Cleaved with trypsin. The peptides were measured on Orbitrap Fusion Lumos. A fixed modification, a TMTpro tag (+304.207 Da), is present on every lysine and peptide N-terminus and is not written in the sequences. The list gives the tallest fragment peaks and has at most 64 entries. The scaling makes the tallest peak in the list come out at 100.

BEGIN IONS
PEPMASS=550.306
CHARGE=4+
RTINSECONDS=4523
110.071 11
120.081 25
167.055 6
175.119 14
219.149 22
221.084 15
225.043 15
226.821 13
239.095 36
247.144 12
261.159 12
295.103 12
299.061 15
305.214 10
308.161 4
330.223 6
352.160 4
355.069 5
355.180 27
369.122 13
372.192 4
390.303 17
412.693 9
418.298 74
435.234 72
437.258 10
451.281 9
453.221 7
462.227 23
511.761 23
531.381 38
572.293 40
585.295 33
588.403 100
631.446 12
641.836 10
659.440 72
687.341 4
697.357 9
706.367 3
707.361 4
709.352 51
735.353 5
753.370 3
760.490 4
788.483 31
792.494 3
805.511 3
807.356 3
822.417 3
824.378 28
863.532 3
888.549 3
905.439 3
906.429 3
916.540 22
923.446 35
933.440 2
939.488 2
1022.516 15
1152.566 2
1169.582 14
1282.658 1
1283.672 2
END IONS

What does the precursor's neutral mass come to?
2197.195 Da, found by subtracting 1.00728 from the m/z and multiplying the difference by 4.

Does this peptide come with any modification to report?
No, none.

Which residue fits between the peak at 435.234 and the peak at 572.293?
Observed difference: 137.059. Matching residue: histidine (H). Residue mass: 137.059.

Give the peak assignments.
immonium H: 110.071
immonium F: 120.081
y1: 175.119
internal FV-CO: 219.149
internal FV: 247.144
internal IF: 261.159
intact tag: 305.214
internal VDH: 352.160
y5(2+): 355.180
a1: 390.303
y6(2+): 412.693
b1: 418.298
y3: 435.234
y7-H2O(2+): 453.221
y7(2+): 462.227
y8(2+): 511.761
b2: 531.381
y4: 572.293
y9(2+): 585.295
b3: 588.403
a4: 631.446
y10(2+): 641.836
b4: 659.440
y11-NH3(2+): 697.357
y5: 709.352
a5: 760.490
b5: 788.483
y6-NH3: 807.356
y6: 824.378
a6: 888.549
y7-H2O: 905.439
b6: 916.540
y7: 923.446
y8: 1022.516
y9-NH3: 1152.566
y9: 1169.582
y10: 1282.658
y10 13C: 1283.672

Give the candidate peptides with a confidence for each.
LLGAEQIFVVDHHPYR
Posterior probability: 0.99